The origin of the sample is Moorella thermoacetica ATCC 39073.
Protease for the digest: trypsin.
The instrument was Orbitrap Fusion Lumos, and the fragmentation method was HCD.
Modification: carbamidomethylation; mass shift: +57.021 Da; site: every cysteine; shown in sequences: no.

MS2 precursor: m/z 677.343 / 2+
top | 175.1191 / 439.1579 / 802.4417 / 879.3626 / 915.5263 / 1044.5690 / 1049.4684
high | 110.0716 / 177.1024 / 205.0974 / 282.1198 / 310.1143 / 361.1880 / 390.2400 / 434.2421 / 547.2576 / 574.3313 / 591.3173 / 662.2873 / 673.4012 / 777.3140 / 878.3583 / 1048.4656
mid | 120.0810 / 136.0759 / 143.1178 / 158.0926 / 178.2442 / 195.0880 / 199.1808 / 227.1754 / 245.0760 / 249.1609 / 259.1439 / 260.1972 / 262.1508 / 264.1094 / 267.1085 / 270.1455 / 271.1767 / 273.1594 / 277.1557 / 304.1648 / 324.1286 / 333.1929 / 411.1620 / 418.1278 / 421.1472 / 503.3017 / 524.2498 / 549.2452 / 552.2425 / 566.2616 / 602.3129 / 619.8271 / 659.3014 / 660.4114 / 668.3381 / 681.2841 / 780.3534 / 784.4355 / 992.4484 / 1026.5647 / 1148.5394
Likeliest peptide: DGHEIEVATNLR
Estimated confidence: 99%
Could also be: -
Formula: C56H92N18O21
Calculated monoisotopic mass: 1352.6684 Da
Intensity explained: 52%
Neutral mass: 1352.671 Da
Order not shown by the fragments: A8-L11
Assignments:
y8	915.5263
y7	802.4417
y9	1044.5690
b4	439.1579
y1	175.1191
b3	310.1143
y6	673.4012
y5	574.3313
Imm-H	110.0716
y10^2+	591.3173
a3	282.1198
b10-H2O	1048.4656
precursor-H2O^2+	668.3381
y2-NH3	271.1767
b5	552.2425
a4	411.1620
b6	681.2841
y11^2+	619.8271
b4-H2O	421.1472
y9-H2O	1026.5647
HE internal	267.1085
GH internal	195.0880
y7-H2O	784.4355
GHE internal	324.1286
b7	780.3534
y1-NH3	158.0926
a5	524.2498